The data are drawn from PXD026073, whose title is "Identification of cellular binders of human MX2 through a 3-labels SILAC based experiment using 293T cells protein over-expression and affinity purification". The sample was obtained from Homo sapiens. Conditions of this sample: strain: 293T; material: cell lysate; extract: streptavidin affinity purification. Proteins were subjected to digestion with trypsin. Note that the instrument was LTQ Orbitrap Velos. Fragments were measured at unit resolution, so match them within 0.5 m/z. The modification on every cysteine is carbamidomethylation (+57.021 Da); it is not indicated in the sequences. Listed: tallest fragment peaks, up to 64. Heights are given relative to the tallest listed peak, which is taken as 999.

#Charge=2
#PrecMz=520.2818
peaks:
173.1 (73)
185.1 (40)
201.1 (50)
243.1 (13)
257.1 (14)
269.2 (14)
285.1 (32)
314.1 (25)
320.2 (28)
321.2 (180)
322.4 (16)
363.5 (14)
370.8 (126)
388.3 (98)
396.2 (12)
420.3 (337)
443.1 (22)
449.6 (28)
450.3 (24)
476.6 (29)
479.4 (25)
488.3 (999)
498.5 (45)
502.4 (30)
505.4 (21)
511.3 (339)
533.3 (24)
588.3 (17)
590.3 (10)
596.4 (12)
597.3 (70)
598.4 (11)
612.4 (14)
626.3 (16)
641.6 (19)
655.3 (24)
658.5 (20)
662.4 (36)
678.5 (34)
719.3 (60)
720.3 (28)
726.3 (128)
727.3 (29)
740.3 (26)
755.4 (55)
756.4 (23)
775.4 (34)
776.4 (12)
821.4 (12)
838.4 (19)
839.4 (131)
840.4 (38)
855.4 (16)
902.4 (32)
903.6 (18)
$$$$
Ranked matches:
  SLLEM[Oxidation]EK[Label:13C(6)15N(2)]R[Label:13C(6)15N(4)] | almost certain
Explained intensity: 44%; Bond coverage: 6 of 7; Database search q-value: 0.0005; Neutral mass: 1038.549 Da
Peak labels: 173.1 a2, 185.1 y1, 201.1 b2, 314.1 b3, 321.2 y2, 420.3 y6++, 450.3 y3, 511.3 prec-H2O++, 590.3 b5, 597.3 y4, 598.4 y4 isotope, 719.3 b6, 720.3 b6 isotope, 726.3 y5, 727.3 y5 isotope, 839.4 y6, 840.4 y6 isotope, 855.4 b7